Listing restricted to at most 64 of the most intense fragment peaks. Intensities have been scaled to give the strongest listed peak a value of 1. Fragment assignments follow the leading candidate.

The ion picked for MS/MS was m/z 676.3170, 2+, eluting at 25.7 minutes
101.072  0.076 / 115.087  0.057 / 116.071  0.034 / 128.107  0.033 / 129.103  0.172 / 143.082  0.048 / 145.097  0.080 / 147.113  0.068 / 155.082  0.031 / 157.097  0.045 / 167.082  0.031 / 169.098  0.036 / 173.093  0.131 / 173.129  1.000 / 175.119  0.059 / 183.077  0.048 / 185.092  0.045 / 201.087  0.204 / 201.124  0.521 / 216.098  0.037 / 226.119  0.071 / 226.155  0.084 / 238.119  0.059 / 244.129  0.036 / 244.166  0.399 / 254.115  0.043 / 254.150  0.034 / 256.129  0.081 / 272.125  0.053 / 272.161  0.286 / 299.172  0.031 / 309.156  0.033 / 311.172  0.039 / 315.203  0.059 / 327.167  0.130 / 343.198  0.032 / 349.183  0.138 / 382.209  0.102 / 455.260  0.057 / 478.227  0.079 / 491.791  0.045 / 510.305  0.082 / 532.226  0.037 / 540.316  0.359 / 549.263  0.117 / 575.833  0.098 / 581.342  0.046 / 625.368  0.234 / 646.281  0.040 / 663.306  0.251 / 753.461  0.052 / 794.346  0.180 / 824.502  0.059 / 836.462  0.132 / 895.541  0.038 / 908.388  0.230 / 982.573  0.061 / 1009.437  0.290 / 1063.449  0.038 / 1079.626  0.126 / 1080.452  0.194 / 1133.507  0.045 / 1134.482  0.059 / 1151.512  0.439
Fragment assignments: y1 (175.12); y3 (349.18); y4 (478.23); y5 (549.26); y6 (663.31); y7 (794.35); y8 (908.39); y9 (1009.44); y11 (1151.51); b2 (201.12); b3 (272.16); b4 (343.20); y6-NH3 (646.28); y10-NH3 (1063.45); y11-H2O (1133.51); y11-NH3 (1134.48); b3-H2O (254.15); a2 (173.13); a3 (244.17); a4 (315.20); int AA-CO (115.09); int AA (143.08); int AT-CO (145.10); int AT-H2O (155.08); int AT (173.09); int AE-H2O (183.08); int AE (201.09); int TN (216.10); int AAT-H2O (226.12); int AAT (244.13)
Likeliest peptide: TVAATNMNAESSR
Conf.: confident, 99%
Mods: none
Error: -0.2 ppm
Share of listed intensity explained: 64%
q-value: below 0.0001
Precursor neutral mass: 1350.619 Da
Stretches of unproven order: T1-V2

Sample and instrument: Sample origin: Drosophila melanogaster. The proteins had been digested by trypsin. Instrument = Q Exactive; fragmentation = HCD.